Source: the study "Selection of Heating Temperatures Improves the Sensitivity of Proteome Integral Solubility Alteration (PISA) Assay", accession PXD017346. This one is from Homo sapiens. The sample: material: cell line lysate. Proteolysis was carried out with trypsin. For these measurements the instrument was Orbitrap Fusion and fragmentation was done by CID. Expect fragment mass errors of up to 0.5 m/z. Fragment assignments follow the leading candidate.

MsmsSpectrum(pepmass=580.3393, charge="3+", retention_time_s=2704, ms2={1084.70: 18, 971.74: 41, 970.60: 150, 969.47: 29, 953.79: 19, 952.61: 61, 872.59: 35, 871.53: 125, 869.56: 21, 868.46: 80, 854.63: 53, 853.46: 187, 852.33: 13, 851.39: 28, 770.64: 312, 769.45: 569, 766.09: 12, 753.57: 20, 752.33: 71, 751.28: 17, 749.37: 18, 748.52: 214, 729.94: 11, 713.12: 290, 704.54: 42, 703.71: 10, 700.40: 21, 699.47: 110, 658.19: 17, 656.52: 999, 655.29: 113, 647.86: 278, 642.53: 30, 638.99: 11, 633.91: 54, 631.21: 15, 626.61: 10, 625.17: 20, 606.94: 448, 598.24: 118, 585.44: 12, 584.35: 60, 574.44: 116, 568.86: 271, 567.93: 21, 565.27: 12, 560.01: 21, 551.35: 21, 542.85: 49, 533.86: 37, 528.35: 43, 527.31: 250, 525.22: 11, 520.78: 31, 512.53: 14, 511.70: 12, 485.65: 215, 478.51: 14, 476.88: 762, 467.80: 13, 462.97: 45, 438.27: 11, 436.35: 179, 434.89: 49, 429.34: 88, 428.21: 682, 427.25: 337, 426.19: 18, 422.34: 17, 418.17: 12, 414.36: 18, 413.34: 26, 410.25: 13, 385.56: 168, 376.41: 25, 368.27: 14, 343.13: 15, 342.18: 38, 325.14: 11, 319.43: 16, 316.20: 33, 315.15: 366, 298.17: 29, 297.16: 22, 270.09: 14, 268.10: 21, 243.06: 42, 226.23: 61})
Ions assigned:
226.23,y2-18
297.16,y3-18
298.17,y3-17
315.15,y3
385.56,y7^2
427.25,b7-18^2
428.21,y4
429.34,y4 isotope
434.89,y8^2
436.35,b7^2
485.65,y9^2 or b8^2
520.78,y10^2
527.31,y5
528.35,y5 isotope
533.86,b9-18^2
542.85,b9^2
574.44,precursor-18^3
584.35,b4
585.44,b4 isotope
606.94,b10^2
647.86,b11-18^2 or b11-17^2
655.29,y6
656.52,b11^2
699.47,b5
700.40,b5 isotope
713.12,b12^2
748.52,b13^2
769.45,y7
770.64,y7 isotope
853.46,b7-18
854.63,b7-18 isotope
868.46,y8
869.56,y8 isotope
871.53,b7
872.59,b7 isotope
969.47,y9
970.60,b8
971.74,b8 isotope
Suggested sequence: [+229.1629]-LAAVDATVNQVLAS[-18.0106]R - 0.90
Formula: C73[13C]4H132N21[15N]O23
Monoisotopic mass: 1737.9940 Da
Bond coverage: 10 of 14
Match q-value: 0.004
Protein: Protein disulfide-isomerase A6 (PDIA6, Q15084)
Observed mass: 1737.996 Da
Stretches of unproven order: L1-V4, S14-R15